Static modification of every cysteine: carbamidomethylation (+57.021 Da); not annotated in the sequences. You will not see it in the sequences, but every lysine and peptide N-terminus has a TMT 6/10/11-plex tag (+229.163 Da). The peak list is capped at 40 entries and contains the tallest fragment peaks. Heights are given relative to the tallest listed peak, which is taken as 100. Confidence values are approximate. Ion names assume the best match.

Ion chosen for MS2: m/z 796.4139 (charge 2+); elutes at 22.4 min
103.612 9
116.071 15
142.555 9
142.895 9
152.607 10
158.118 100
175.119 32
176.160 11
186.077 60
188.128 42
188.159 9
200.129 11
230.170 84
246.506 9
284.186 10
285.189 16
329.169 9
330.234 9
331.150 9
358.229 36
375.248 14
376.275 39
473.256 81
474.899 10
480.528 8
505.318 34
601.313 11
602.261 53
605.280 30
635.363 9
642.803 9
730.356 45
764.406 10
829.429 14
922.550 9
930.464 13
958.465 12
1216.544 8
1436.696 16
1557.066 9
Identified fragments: 376.28 y1, 505.32 y2, 358.23 b1, 473.26 b2, 601.31 b3, 730.36 b4, 829.43 b5, 958.47 b6, 1216.54 b8, 330.23 a1, 230.17 whole tag
Top candidate: QDQEVEEEK, 99%
Mods: only the fixed ones
Elemental formula: C61[13C]8H112N14[15N]2O26
Bond coverage: 8 of 8
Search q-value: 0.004
Protein: Tubulin-specific chaperone C (Tbcc, Q8VCN9)
Protein positions: 47-55
Measured neutral mass: 1590.813 Da

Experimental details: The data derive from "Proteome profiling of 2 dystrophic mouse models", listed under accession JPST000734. Organism of origin: Mus musculus. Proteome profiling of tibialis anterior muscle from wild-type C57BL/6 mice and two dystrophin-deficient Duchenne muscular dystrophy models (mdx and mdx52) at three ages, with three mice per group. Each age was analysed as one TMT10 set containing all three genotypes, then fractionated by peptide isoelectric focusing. Recorded for this sample: strain: C57BL/6 background; material: tibialis anterior muscle; health: mixed: healthy and Duchenne muscular dystrophy models; time: 80 weeks of age; multiplexed genotypes: wild type, mdx, mdx52 (3 mice each); fraction: IEF fraction 12. The protease used was trypsin. Instrument used: Q Exactive. Fragmentation used: HCD.